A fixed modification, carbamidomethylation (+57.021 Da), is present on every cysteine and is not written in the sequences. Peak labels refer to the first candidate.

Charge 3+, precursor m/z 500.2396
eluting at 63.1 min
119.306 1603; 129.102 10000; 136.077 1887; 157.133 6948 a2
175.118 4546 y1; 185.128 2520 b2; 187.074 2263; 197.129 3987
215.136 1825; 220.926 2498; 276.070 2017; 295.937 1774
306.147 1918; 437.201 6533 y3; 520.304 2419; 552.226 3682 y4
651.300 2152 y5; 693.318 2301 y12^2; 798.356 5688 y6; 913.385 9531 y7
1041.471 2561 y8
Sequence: IAGSEKDFVDMMR
Confidence: 99%
Modified residues: none
Molecular formula: C63H103N17O21S2
Monoisotopic mass: 1497.6956 Da
Intensity explained: 59%
Bonds covered: 9 of 12
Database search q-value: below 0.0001
Organism: Streptococcus pneumoniae
Order not shown by the fragments: G3-E5

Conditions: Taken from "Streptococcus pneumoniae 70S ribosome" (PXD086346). Sample organism: Streptococcus pneumoniae TIGR4. The study checks for ribosomal protein bL27 and its N-terminal processing in purified 70S ribosomes of Streptococcus pneumoniae. Ribosomes from wild-type TIGR4 are compared with those from a TIGR4 mutant lacking the Prp protease, one run each. Sample details: strain: TIGR4; material: purified 70S ribosome; genotype: wild type; extract: in-gel trypsin digest, three gel slices. Enzyme used for proteolysis: trypsin. The data come from Q Exactive HF.